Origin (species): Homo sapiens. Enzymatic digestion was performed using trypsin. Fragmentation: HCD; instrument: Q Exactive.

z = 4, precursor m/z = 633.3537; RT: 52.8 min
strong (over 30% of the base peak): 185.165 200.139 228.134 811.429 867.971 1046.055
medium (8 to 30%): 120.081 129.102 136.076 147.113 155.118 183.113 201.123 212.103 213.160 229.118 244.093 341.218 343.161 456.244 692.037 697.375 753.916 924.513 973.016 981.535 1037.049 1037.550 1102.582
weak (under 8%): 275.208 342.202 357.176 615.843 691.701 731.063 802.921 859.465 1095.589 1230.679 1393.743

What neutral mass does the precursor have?
Neutral mass: 2529.386 Da; formula: (m/z − 1.00728) × 4.

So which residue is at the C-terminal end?
Lysine, K.

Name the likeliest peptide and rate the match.
NLLVENIIDIYKQESTRPEKK
Match probability: 99%

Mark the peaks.
mz,ion
147.113,y1
275.208,y2
1102.582,y9
1230.679,y10
615.843,y10^2
1393.743,y11
697.375,y11^2
753.916,y12^2
811.429,y13^2
867.971,y14^2
924.513,y15^2
981.535,y16^2
1046.055,y17^2
1095.589,y18^2
228.134,b2
341.218,b3
129.102,y1-18
802.921,y13-17^2
859.465,y14-17^2
973.016,y16-17^2
1037.049,y17-18^2
1037.550,y17-17^2
200.139,a2
185.165,internal LV-28
201.123,internal VE-28
213.160,internal LV
229.118,internal VE
244.093,internal EN
342.202,internal LVE
343.161,internal VEN
357.176,internal ENI
456.244,internal LVEN
136.076,imm(Y)

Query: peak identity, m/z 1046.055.
At m/z 1046.055: y17^2, corresponding to the last 17 residues (ENIIDIYKQESTRPEKK), charge 2+.

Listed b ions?
b2 and b3.

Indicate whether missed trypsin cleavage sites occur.
2, located after K12 and K20.

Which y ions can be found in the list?
y1, y2, y9, y10, y11, y12, y13, y14, y15, y16, y17 and y18.